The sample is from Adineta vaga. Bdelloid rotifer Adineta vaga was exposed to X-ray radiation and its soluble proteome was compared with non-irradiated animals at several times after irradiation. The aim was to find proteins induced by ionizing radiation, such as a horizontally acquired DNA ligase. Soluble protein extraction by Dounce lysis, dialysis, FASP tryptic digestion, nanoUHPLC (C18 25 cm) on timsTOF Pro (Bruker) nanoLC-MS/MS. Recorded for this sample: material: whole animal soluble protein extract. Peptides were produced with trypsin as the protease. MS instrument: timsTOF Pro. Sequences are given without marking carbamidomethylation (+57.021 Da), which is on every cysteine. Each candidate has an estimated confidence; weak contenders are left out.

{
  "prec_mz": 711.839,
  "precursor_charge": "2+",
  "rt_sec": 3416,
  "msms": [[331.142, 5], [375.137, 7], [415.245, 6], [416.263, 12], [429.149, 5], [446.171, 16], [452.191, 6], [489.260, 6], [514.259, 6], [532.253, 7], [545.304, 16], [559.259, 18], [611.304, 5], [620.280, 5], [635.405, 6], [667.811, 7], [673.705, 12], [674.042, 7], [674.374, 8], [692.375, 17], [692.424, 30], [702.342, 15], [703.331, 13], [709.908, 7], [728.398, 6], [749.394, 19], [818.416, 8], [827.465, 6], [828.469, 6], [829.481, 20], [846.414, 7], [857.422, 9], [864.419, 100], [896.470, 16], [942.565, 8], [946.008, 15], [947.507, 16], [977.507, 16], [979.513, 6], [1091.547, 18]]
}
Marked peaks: {"416.263": "y4", "545.304": "y5 +E", "692.375": "y6 +F", "749.394": "y7 +G", "864.419": "y8 +N[Deamidated]", "977.507": "y9 +L", "489.260": "y9 2+", "1091.547": "y10 +N", "446.171": "b4", "559.259": "b5 +L", "846.414": "y8-H2O", "667.811": "y12-NH3 2+", "429.149": "b4-NH3", "703.331": "p-NH3 2+", "375.137": "MEN internal"}
Best hit: AMENLN[Deamidated]GFELAGR
Probability correct: 0.99
Mods: deamidation on N6
Chemical formula: C60H95N17O21S
Cleavages seen: 7 of 12
Observed mass: 1421.663 Da
Order not shown by the fragments: A1-E3, L10-R13